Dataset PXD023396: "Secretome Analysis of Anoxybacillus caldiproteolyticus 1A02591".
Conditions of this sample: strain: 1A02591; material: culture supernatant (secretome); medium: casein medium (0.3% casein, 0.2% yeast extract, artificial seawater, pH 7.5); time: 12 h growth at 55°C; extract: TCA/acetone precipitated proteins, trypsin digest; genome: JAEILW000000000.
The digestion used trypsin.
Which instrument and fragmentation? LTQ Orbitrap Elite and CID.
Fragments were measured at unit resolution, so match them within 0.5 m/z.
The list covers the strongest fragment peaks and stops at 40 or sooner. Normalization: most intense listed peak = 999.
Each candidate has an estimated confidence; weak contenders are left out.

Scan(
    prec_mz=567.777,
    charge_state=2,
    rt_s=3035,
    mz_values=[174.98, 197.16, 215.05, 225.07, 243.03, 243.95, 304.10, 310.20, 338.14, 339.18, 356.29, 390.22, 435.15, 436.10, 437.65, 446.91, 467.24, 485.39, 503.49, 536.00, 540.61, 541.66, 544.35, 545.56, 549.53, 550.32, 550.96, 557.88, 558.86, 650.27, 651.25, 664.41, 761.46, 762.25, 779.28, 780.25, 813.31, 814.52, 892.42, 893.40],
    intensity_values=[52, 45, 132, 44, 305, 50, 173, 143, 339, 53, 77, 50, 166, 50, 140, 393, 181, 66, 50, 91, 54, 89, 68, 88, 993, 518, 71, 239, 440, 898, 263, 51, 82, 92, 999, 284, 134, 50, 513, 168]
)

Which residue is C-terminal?
Arginine [R].

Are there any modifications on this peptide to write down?
The answer is no.

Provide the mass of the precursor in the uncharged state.
A neutral mass of 1133.539 Da follows from (m/z − 1.00728) × 2.

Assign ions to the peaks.
174.98 [y1]; 304.10 [y2]; 435.15 [y3]; 650.27 [y5]; 779.28 [y6]; 390.22 [y6++]; 892.42 [y7]; 446.91 [y7++]; 503.49 [y8++]; 243.03 [b2]; 356.29 [b3]; 485.39 [b4]; 762.25 [y6-NH3]; 437.65 [y7-H2O++]; 225.07 [b2-H2O]; 338.14 [b3-H2O]; 467.24 [b4-H2O]; 813.31 [b7-H2O]; 215.05 [a2]; 558.86 [p-H2O++]; 436.10 [y3 M+1]; 651.25 [y5 M+1]; 780.25 [y6 M+1]; 893.40 [y7 M+1]

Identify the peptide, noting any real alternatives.
ELIETNMER
Chance of being right: 99%
Next best: n/a

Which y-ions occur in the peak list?
y1, y2, y3, y5, y6, y7 and y8.

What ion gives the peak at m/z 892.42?
The ion at m/z 892.42 is y7, corresponding to the last 7 residues (IETNMER), charge 1+.

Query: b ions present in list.
b2, b3 and b4.

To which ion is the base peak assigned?
The ion y6 accounts for m/z 779.28: the last 6 residues (ETNMER), charge 1+.